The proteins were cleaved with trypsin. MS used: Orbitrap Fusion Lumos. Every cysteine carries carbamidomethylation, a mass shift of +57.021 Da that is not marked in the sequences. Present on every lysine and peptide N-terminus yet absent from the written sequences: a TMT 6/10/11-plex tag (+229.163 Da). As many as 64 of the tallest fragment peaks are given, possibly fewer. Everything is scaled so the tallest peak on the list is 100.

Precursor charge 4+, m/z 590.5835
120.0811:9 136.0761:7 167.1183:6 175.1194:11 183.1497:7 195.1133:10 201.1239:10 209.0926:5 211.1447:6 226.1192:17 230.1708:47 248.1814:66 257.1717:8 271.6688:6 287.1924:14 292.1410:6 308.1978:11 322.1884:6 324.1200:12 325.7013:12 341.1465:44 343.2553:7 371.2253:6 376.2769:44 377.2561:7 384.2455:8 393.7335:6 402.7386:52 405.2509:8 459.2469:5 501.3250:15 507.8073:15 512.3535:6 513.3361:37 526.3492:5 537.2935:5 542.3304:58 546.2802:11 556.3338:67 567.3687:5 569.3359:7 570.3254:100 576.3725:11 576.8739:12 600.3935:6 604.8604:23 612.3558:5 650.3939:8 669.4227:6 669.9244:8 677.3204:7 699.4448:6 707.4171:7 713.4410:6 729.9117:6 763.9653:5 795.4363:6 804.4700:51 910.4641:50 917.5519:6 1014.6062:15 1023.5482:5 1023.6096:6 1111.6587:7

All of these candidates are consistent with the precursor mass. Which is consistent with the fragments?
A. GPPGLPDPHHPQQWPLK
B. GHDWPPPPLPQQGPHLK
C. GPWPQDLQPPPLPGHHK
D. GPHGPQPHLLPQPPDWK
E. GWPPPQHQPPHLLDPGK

Best fit: C
Count the b and y ions that match: 3 for A, 2 for B, 21 for C, 3 for D and 3 for E.

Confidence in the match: high, 99%
Interpreted peaks: 570.3254 -> b3+ | 556.3338 -> y8++ | 542.3304 -> a3+ | 402.7386 -> y5++ | 804.4700 -> y5+ | 910.4641 -> b6+ | 230.1708 -> cleaved tag | 341.1465 -> internal PQD | 376.2769 -> y1+ | 513.3361 -> y2+ | 604.8604 -> y9++ | 226.1192 -> internal PQ | 507.8073 -> y7++ | 1014.6062 -> y7+ | 287.1924 -> b1+ | 325.7013 -> y3++ | 308.1978 -> internal PPL | 195.1133 -> internal PP | 257.1717 -> y2++ | 650.3939 -> y3+ | 405.2509 -> internal PPPL | 384.2455 -> b2+ | 183.1497 -> internal PL-CO | 1111.6587 -> y8+ | 707.4171 -> y4+ | 167.1183 -> internal PP-CO | 795.4363 -> b5+ | 917.5519 -> y6+ | 211.1447 -> internal PL | 371.2253 -> y8+++ | 292.1410 -> internal PGH | 1023.5482 -> b7+